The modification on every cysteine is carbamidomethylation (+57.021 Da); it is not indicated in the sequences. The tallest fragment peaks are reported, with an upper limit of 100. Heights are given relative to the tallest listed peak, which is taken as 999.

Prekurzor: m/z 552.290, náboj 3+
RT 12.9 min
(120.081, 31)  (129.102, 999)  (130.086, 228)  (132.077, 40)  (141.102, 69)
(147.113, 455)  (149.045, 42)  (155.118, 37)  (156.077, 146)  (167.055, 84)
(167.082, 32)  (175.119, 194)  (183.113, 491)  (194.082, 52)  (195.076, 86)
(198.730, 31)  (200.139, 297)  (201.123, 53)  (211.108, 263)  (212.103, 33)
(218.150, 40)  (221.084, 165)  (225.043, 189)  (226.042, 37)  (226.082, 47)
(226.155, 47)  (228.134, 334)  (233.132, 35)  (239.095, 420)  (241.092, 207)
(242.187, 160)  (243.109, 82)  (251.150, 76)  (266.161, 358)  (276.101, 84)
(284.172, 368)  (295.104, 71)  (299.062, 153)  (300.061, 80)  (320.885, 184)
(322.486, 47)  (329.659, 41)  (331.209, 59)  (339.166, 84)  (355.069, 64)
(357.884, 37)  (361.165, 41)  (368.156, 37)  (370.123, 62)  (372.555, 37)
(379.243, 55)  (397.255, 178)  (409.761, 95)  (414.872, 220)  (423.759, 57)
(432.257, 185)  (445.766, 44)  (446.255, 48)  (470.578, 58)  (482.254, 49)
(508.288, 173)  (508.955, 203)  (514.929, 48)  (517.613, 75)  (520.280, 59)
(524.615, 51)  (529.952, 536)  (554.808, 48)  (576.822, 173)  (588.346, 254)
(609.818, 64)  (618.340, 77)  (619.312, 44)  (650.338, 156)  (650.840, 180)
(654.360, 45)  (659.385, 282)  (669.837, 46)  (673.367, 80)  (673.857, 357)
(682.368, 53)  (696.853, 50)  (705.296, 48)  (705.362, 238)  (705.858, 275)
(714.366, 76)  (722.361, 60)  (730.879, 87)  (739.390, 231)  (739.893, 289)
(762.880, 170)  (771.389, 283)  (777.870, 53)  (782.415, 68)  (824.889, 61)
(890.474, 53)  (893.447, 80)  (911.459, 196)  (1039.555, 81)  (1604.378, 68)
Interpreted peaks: 147.113 y1 +K, 284.172 y2 +H, 397.255 y3 +L, 654.360 y5 +QE, 782.415 y6 +Q, 911.459 y7 +E, 1039.555 y8 +K, 520.280 y8²⁺, 576.822 y9²⁺ +L, 650.338 y10²⁺ +M[Oxidation], 714.366 y11²⁺ +Q, 771.389 y12²⁺ +N, 228.134 b2 +LN, 129.102 y1-H2O, 130.086 y1-NH3, 266.161 y2-H2O, 379.243 y3-H2O, 508.288 y4-H2O, 893.447 y7-H2O, 618.340 y10-CH4SO²⁺, 682.368 y11-CH4SO²⁺, 705.362 y11-H2O²⁺, 705.858 y11-NH3²⁺, 739.390 y12-CH4SO²⁺, 762.880 y12-NH3²⁺, 211.108 b2-NH3, 339.166 b3-NH3, 200.139 a2, 650.840 y10²⁺ iso1, 739.893 y12-CH4SO²⁺ iso1
Best match: LNQM[Oxidation]LKEQQELHK
Certainty: almost certain
Mods: oxidation on M4
Molecular formula: C70H119N21O23S
Matched intensity: 47%
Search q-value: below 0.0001
Taxon: Aliivibrio salmonicida
Further peaks fit a co-eluting peptide: RGM[Oxidation]IKDQM[Oxidation]AGVTGVR, charge 3, m/z 550.95; its peaks: 175.119 y1, 331.209 y3, 361.165 b3, 432.257 y4, 588.346 y6, 659.385 y7

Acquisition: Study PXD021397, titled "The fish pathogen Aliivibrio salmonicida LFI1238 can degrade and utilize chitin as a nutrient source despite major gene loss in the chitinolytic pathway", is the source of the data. Taxon: Aliivibrio salmonicida LFI1238. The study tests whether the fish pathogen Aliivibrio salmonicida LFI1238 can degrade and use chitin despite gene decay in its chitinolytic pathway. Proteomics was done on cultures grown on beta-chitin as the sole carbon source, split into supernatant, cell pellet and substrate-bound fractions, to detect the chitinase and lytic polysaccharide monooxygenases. Sample conditions: strain: LFI1238; medium: minimal medium with 1% beta-chitin as sole carbon source; time: mid-exponential phase. Digestion enzyme: trypsin. The instrument was Q Exactive, and the fragmentation method was HCD.